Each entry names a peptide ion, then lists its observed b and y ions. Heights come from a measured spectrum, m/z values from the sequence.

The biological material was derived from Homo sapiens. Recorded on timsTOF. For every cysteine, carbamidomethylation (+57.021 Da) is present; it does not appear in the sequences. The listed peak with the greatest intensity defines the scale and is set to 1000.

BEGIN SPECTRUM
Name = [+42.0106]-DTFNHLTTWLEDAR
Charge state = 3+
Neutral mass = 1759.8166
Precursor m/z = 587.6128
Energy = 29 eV
                 mass    relative abundance            annotation
-----------------------------------------------------------------
             789.3890                  1000                    y6
             751.8730                   660                 y12++
             246.1561                   649                    y2
             678.3387                   628                 y11++
             991.4843                   550                    y8
             490.2256                   539                    y4
             657.2627                   450                    b5
             259.0925                   398                    b2
             972.4421                   393                    b8
             871.3945                   377                    b7
             436.2009                   366                  b7++
             579.7643                   293                  b9++
             890.4366                   288                    y7
             770.3468                   283                    b6
             603.3097                   220                    y5
             361.1830                   215                    y3
             793.8597                   173                 b13++
END SPECTRUM

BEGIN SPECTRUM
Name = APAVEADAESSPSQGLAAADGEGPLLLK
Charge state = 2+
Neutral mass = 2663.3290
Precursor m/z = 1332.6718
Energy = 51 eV
                 mass    relative abundance            annotation
-----------------------------------------------------------------
             854.3890                  1000                    b9
             725.3464                   858                    b8
             941.4211                   817                   b10
             654.3093                   592                    b7
             640.4392                   492                    y6
            1340.5964                   400                   b14
            1324.7471                   317                   y14
             826.5033                   258                    y8
END SPECTRUM

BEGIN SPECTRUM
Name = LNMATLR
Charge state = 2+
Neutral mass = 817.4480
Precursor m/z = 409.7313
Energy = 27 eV
                 mass    relative abundance            annotation
-----------------------------------------------------------------
             705.3712                  1000                    y6
             591.3283                   555                    y5
             460.2878                   316                    y4
             389.2507                   205                    y3
             228.1343                   173                    b2
             288.2030                   101                    y2
             359.1747                    51                    b3
END SPECTRUM